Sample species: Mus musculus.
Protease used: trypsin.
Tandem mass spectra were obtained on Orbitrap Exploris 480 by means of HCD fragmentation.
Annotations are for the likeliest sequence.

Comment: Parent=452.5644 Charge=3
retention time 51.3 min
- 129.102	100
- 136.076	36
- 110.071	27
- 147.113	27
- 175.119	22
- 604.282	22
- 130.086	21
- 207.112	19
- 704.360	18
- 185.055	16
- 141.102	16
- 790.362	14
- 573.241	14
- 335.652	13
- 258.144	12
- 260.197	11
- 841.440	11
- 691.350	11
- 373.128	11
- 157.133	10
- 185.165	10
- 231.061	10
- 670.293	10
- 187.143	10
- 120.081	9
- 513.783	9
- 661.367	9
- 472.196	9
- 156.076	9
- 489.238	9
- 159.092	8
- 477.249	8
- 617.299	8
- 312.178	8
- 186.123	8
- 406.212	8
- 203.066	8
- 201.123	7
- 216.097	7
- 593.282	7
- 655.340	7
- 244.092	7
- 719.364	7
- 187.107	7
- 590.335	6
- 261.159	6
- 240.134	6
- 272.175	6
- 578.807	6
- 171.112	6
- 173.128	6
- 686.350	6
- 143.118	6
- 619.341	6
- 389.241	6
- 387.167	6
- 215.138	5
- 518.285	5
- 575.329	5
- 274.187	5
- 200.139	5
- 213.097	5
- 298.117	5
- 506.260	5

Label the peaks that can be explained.
y1 +K (147.113) | y3 +LE (389.241) | y4 +E (518.285) | y5 +H (655.340) | y7 +SV (841.440) | y9(2+) +GK (513.783) | b2 +DD (231.061) | y1-H2O (129.102) | y1-NH3 (130.086) | y2-H2O (258.144) | a2 (203.066) | immonium H (110.071)

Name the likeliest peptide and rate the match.
DDVGKSVHELEK, almost certain

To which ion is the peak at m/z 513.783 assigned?
For m/z 513.783, the assignment is y9(2+): the last 9 residues (GKSVHELEK), charge 2+.

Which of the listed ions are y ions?
y1, y3, y4, y5, y7 and y9.

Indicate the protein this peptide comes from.
Myosin-9 (Myh9, Q8VDD5), residues 1514 to 1525.

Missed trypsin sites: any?
1 skipped, after K5.